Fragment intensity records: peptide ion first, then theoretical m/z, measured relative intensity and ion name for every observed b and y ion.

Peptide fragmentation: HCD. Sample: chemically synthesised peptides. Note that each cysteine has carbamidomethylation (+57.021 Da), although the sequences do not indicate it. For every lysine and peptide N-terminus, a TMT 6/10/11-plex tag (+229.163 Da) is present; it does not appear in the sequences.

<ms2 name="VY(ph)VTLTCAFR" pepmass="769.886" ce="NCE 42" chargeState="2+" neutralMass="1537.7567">
<mz>175.119 322.187 329.239 393.224 553.255 572.268 654.303 671.337 767.387 772.384 868.435 885.468 967.503 986.516 1146.547 1210.533 1217.584</mz>
<rel>1.00 0.15 0.60 0.22 0.18 0.36 0.20 0.29 0.12 0.42 0.19 0.16 0.15 0.04 0.03 0.06 0.03</rel>
<ann>"y1" "y2" "b1" "y3" "y4" "b2" "y5" "b3" "y6" "b4" "y7" "b5" "y8" "b6" "b7" "y9" "b8"</ann>
</ms2>

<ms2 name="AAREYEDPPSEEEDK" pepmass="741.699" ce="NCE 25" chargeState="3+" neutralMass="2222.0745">
<mz>376.276 475.251 532.764 580.288 581.291 924.410 1064.521 1159.568 1161.574</mz>
<rel>0.03 0.01 1.00 0.08 0.03 0.03 0.04 0.30 0.04</rel>
<ann>"y1" "b6^2" "b7^2" "y8^2" "b8^2" "b14^2" "b7" "y8" "b8"</ann>
</ms2>

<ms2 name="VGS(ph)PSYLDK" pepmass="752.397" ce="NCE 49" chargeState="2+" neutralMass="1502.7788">
<mz>329.239 376.276 386.260 491.303 604.387 767.450 854.482 951.535</mz>
<rel>0.79 1.00 0.62 0.21 0.10 0.05 0.02 0.05</rel>
<ann>"b1" "y1" "b2" "y2" "y3" "y4" "y5" "y6"</ann>
</ms2>

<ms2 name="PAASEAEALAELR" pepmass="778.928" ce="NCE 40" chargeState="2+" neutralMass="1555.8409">
<mz>175.119 288.203 327.223 398.260 417.246 469.297 488.283 556.329 601.367 672.404 685.372 756.409 801.446 872.484 885.452 956.489 1001.526 1069.573 1088.558 1140.610 1159.595 1230.632 1269.652</mz>
<rel>0.76 1.00 0.03 0.42 0.06 0.28 0.09 0.14 0.06 0.27 0.32 0.24 0.02 0.14 0.31 0.29 0.03 0.09 0.08 0.06 0.07 0.05 0.03</rel>
<ann>"y1" "y2" "b1" "b2" "y3" "b3" "y4" "b4" "y5" "y6" "b5" "b6" "y7" "y8" "b7" "b8" "y9" "b9" "y10" "b10" "y11" "y12" "b11"</ann>
</ms2>

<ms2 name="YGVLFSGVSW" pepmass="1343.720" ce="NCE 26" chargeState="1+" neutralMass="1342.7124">
<mz>292.129 393.234 450.255 549.323 662.407 682.320 795.404 809.476 896.508 951.493 953.529 1052.598 1139.630</mz>
<rel>0.01 0.10 0.05 0.31 0.48 0.01 0.02 0.53 0.37 0.03 0.37 1.00 0.51</rel>
<ann>"y2" "b1" "b2" "b3" "b4" "y6" "y7" "b5" "b6" "y9" "b7" "b8" "b9"</ann>
</ms2>

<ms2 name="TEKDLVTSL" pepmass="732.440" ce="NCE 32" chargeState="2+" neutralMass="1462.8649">
<mz>219.134 320.182 331.218 460.260 466.776 523.318 572.853 623.376 666.892 932.545 1004.619 1045.629 1133.661 1144.698</mz>
<rel>0.06 0.03 0.04 0.06 0.96 0.48 1.00 0.61 0.39 0.04 0.02 0.03 0.02 0.04</rel>
<ann>"y2" "y3" "b1" "b2" "b4^2" "b5^2" "b6^2" "b7^2" "b8^2" "b4" "y7" "b5" "y8" "b6"</ann>
</ms2>

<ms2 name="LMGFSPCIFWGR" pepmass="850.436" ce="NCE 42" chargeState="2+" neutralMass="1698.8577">
<mz>175.119 232.140 343.254 418.220 468.231 474.295 531.316 565.288 678.372 765.417 838.403 862.469 935.456 1022.488 1135.584 1169.556 1226.578 1282.653 1357.618</mz>
<rel>0.54 0.20 1.00 0.21 0.02 0.40 0.45 0.19 0.57 0.73 0.05 0.02 0.26 0.38 0.08 0.06 0.18 0.02 0.23</rel>
<ann>"y1" "y2" "b1" "y3" "y7^2" "b2" "b3" "y4" "y5" "b5" "y6" "b6" "y7" "y8" "b8" "y9" "y10" "b9" "y11"</ann>
</ms2>

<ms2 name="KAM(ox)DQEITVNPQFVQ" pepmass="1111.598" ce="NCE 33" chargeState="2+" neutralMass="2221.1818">
<mz>147.076 246.145 393.213 521.272 587.428 618.325 645.860 658.465 696.384 732.367 745.918 802.940 805.501 851.466 915.495 920.528 989.029 1038.564 1048.586 1177.629 1290.713 1391.760 1490.829 1604.872</mz>
<rel>0.26 0.11 0.12 0.03 0.16 0.61 0.30 0.05 0.56 0.09 0.32 1.00 0.03 0.08 0.23 0.17 0.10 0.04 0.03 0.10 0.12 0.10 0.13 0.17</rel>
<ann>"y1" "y2" "y3" "y4" "b1" "y5" "b7^2" "b2" "b8^2" "y6" "b9^2" "b10^2" "b3" "b11^2" "b12^2" "b4" "b13^2" "b14^2" "b5" "b6" "b7" "b8" "b9" "b10"</ann>
</ms2>

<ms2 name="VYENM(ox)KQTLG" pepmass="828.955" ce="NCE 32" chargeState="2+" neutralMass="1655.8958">
<mz>189.123 290.171 329.239 418.230 492.302 620.344 621.345 664.840 684.373 734.897 735.387 775.488 791.439 882.423 922.523 1036.566 1165.608 1239.681 1328.672</mz>
<rel>0.02 0.01 1.00 0.01 0.31 0.19 0.47 0.02 0.44 0.60 0.48 0.35 0.62 0.07 0.04 0.11 0.09 0.02 0.31</rel>
<ann>"y2" "y3" "b1" "y4" "b2" "b6^2" "b3" "y9^2" "b7^2" "b8^2" "b4" "y5" "b9^2" "b5" "y6" "y7" "y8" "b6" "y9"</ann>
</ms2>